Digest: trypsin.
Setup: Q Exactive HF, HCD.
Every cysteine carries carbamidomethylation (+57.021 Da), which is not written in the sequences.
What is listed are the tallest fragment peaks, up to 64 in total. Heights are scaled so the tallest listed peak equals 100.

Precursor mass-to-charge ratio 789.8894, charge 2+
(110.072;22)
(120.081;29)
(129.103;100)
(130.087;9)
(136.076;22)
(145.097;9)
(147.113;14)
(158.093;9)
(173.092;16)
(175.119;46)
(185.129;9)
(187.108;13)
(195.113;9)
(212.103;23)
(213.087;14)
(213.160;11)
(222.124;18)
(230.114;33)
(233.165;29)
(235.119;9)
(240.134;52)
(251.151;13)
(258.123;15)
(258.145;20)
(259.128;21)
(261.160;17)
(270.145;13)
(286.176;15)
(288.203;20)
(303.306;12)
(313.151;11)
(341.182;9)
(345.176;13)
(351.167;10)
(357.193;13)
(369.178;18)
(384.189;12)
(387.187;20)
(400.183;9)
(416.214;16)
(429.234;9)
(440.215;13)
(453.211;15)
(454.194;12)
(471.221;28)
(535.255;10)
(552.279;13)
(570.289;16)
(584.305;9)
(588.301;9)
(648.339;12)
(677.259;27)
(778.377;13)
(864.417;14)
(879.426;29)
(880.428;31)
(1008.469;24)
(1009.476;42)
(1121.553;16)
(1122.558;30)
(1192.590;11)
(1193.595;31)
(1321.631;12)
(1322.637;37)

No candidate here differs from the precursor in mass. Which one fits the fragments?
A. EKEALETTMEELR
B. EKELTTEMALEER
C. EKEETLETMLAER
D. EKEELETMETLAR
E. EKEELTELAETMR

Answer: A
Matching the b and y ions to the spectrum gives 11 for A, 6 for B, 5 for C, 5 for D and 5 for E.

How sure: 0.99
Assigned peaks: y1 +R (175.119) | y2 +L (288.203) | y6 (778.377) | y7 +T (879.426) | y7(2+) (440.215) | y8 +E (1008.469) | y9 +L (1121.553) | y10 +A (1192.590) | y11 +E (1321.631) | b2 +EK (258.145) | b3 +E (387.187) | y1-17 (158.093) | y9-18(2+) (552.279) | b2-18 (240.134) | b3-18 (369.178) | y7+i (880.428)